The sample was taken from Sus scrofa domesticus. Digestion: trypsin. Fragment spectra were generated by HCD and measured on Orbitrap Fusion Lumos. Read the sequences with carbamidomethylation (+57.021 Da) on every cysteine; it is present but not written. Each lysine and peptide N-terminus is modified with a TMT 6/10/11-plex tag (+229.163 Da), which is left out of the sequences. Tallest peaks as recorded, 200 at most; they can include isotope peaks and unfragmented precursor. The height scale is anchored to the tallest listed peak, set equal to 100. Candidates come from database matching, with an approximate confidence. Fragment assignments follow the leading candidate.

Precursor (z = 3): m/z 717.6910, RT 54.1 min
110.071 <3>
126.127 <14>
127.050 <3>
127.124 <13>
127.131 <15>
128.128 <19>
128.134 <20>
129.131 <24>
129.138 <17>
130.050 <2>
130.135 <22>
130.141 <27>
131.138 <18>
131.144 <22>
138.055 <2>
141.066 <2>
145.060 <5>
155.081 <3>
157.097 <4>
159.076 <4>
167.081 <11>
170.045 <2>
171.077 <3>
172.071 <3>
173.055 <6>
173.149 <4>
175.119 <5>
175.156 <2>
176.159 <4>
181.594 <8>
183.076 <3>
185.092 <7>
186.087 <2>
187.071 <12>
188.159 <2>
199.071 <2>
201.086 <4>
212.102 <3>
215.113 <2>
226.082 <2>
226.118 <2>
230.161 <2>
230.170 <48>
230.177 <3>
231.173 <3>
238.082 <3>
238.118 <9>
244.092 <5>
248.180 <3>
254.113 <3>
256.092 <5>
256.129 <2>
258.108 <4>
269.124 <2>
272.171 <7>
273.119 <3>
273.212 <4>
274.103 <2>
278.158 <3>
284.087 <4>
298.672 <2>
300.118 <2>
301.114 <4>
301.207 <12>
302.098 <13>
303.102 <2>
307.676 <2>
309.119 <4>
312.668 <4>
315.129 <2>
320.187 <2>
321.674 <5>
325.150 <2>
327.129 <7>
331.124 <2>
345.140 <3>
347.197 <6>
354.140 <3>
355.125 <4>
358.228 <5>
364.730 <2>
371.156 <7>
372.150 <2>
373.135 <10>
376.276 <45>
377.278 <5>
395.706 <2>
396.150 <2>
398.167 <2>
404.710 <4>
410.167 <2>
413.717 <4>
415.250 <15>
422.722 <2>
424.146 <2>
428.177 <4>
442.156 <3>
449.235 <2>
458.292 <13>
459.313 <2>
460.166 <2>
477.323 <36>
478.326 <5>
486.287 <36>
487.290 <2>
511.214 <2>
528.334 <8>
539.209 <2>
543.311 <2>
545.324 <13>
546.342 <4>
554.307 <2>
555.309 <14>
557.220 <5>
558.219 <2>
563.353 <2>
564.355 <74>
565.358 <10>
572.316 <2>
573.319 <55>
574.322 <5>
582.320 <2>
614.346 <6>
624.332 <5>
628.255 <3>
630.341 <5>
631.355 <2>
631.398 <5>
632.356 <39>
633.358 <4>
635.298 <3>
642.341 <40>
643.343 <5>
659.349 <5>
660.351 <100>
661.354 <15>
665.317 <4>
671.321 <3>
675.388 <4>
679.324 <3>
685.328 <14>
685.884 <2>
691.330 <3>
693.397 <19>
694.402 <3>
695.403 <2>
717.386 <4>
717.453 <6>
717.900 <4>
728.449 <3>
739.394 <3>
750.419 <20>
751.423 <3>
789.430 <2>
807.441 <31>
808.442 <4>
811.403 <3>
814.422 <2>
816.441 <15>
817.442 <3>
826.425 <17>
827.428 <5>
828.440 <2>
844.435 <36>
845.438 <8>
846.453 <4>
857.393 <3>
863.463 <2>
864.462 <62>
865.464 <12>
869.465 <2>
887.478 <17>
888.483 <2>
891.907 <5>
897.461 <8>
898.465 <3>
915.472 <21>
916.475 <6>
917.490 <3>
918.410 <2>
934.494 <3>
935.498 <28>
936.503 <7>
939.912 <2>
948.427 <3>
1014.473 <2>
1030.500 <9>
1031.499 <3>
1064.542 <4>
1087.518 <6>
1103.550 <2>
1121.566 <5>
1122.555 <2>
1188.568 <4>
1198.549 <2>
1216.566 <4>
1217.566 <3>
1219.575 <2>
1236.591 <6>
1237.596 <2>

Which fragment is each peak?
126.13,tag reporter
127.12,tag reporter
127.13,tag reporter
128.13,tag reporter
128.13,tag reporter
129.13,tag reporter
129.14,tag reporter
130.14,tag reporter
130.14,tag reporter
131.14,tag reporter
131.14,tag reporter
141.07,internal AS-H2O
145.06,internal N(deam)G-CO
157.10,internal SP-CO
159.08,internal AS
167.08,internal SP-H2O
172.07,internal GGG
173.06,internal N(deam)G
183.08,internal EA-H2O
185.09,internal SP
186.09,internal GGA
187.07,internal AN(deam)
201.09,internal EA
230.16,y2-H2O++
230.17,intact tag
231.17,intact tag isotope
238.12,internal PSA-H2O
244.09,internal AN(deam)G
256.09,internal SAN(deam)-H2O
256.13,internal PSA
258.11,internal GEA
273.12,internal GGAS
273.21,a1+
274.10,internal SAN(deam)
284.09,internal N(deam)GE-H2O
301.11,internal GGGE
301.21,b1+
302.10,internal N(deam)GE
303.10,internal N(deam)GE isotope
315.13,internal GEAG
331.12,internal SAN(deam)G
358.23,b2+
371.16,internal PSAN(deam)
373.14,internal AN(deam)GE
376.28,y1+
377.28,y1+ isotope
395.71,y6-NH3++
415.25,b3+
428.18,internal PSAN(deam)G
458.29,a4+
459.31,y2-H2O+
477.32,y2+
478.33,y2+ isotope
486.29,b4+
487.29,b4+ isotope
545.32,a5+
546.34,y3-H2O+
555.31,b5-H2O+
557.22,internal PSAN(deam)GE
558.22,internal PSAN(deam)GE isotope
564.36,y3+
565.36,y3+ isotope
573.32,b5+
574.32,b5+ isotope
632.36,a6+
633.36,a6+ isotope
642.34,b6-H2O+
643.34,b6-H2O+ isotope
660.35,b6+
661.35,b6+ isotope
675.39,y4-H2O+
693.40,y4+
694.40,y4+ isotope
695.40,y4+ 2nd isotope
739.39,b7-H2O+
750.42,y5+
751.42,y5+ isotope
789.43,y6-H2O+
807.44,y6+
808.44,y6+ isotope
816.44,a8+
817.44,a8+ isotope
826.43,b8-H2O+
827.43,b8-H2O+ isotope
844.44,b8+
845.44,b8+ isotope
846.45,y7-H2O+
864.46,y7+
865.46,y7+ isotope
887.48,a9+
888.48,a9+ isotope
897.46,b9-H2O+
898.47,b9-H2O+ isotope
915.47,b9+
916.48,b9+ isotope
917.49,y8-H2O+
935.50,y8+
936.50,y8+ isotope
1030.50,b10+
1031.50,b10+ isotope
1064.54,y9+
1087.52,b11+
1103.55,y10-H2O+
1121.57,y10+
1188.57,a12+
1198.55,b12-H2O+
1216.57,b12+
1217.57,b12+ isotope
1236.59,y11+
1237.60,y11+ isotope

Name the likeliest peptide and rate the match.
* AGGASSPSAN(deam)GEAGGGESTK (confidence 99%)

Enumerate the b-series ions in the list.
b1, b2, b3, b4, b5, b6, b8, b9, b10, b11 and b12.

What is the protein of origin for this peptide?
DnaJ heat shock protein family (Hsp40) member B12 (DNAJB12, A0A4X1T6L8), residues 74 to 93; number of other genes with the same peptide: 1.